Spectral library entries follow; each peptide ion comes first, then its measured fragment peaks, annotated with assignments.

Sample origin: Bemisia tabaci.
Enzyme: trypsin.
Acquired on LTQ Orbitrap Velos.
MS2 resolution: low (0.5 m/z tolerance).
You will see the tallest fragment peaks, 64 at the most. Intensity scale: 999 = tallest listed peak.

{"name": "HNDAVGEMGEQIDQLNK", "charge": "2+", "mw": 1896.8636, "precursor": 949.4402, "data": {"349.39": 108, "367.43": 87, "438.33": 136, "484.37": [77, "y4-H2O"], "485.38": 175, "502.32": [246, "y4"], "509.27": 94, "520.27": 100, "537.22": [372, "b5"], "538.24": [121, "b5 iso1"], "617.32": [264, "y5"], "618.35": [96, "y5 iso1"], "706.34": 85, "723.32": [290, "b7"], "724.27": [87, "b7 iso1"], "730.43": [143, "y6"], "731.50": [83, "y6 iso1"], "837.37": [80, "b8-NH3"], "841.41": 84, "854.23": [371, "b8"], "855.29": [130, "b8 iso1"], "858.45": [212, "y7"], "906.67": 110, "907.41": 105, "911.32": [92, "b9"], "931.69": 310, "932.51": 370, "940.58": [544, "p-H2O++"], "941.33": 145, "987.41": [100, "y8"], "1006.57": 79, "1040.23": [252, "b10"], "1041.31": [102, "b10 iso1"], "1044.38": [471, "y9"], "1045.38": [187, "y9 iso1"], "1168.31": [168, "b11"], "1169.26": [97, "b11 iso1"], "1175.40": [629, "y10"], "1176.42": [271, "y10 iso1"], "1177.40": 81, "1210.75": 79, "1281.36": [321, "b12"], "1282.41": [198, "b12 iso1"], "1304.39": [106, "y11"], "1361.47": [999, "y12"], "1362.45": [662, "y12 iso1"], "1363.43": 202, "1379.35": [80, "b13-NH3"], "1396.38": [466, "b13"], "1397.37": [339, "b13 iso1"], "1398.39": 143, "1460.48": [221, "y13"], "1461.51": [155, "y13 iso1"], "1524.39": [138, "b14"], "1525.41": [107, "b14 iso1"], "1531.50": [230, "y14"], "1532.53": [233, "y14 iso1"], "1533.52": 111, "1637.51": [220, "b15"], "1638.47": [159, "b15 iso1"], "1646.53": [254, "y15"], "1647.50": [237, "y15 iso1"], "1648.48": 107, "1761.54": 77}}
Confidence: secure

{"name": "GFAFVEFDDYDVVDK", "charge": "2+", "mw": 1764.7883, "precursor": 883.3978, "data": {"361.59": 90, "395.51": 54, "423.32": 76, "460.40": [58, "y4"], "477.33": 63, "494.31": [102, "a5"], "522.25": [179, "b5"], "534.28": 47, "575.27": [61, "y5"], "623.13": 77, "633.36": [42, "b6-H2O"], "651.30": [164, "b6"], "669.69": 95, "670.40": 42, "738.38": [103, "y6"], "745.90": [132, "y12++"], "781.42": 76, "795.56": 45, "798.34": [182, "b7"], "822.23": 75, "853.26": [218, "y7"], "860.67": 59, "862.57": 58, "864.53": 97, "865.57": 128, "866.56": 66, "867.50": 62, "870.73": 62, "873.16": 67, "874.10": 65, "913.29": [75, "b8"], "915.64": 42, "932.52": 43, "945.85": 55, "961.03": 42, "968.30": [475, "y8"], "969.49": [91, "y8 iso1"], "974.53": 45, "982.35": 49, "993.03": 85, "993.93": 45, "1006.73": 47, "1020.83": 50, "1021.97": 42, "1028.34": [63, "b9"], "1032.23": 194, "1033.05": 141, "1050.00": 45, "1065.51": 46, "1095.53": 48, "1115.32": [782, "y9"], "1116.44": [107, "y9 iso1"], "1191.39": [70, "b10"], "1226.42": [109, "y10-H2O"], "1244.38": [999, "y10"], "1245.37": [200, "y10 iso1"], "1306.29": [69, "b11"], "1338.61": 83, "1343.42": [354, "y11"], "1344.39": [115, "y11 iso1"], "1405.41": [168, "b12"], "1490.49": [76, "y12"], "1504.38": [159, "b13"], "1619.49": [53, "b14"]}}
Confidence: secure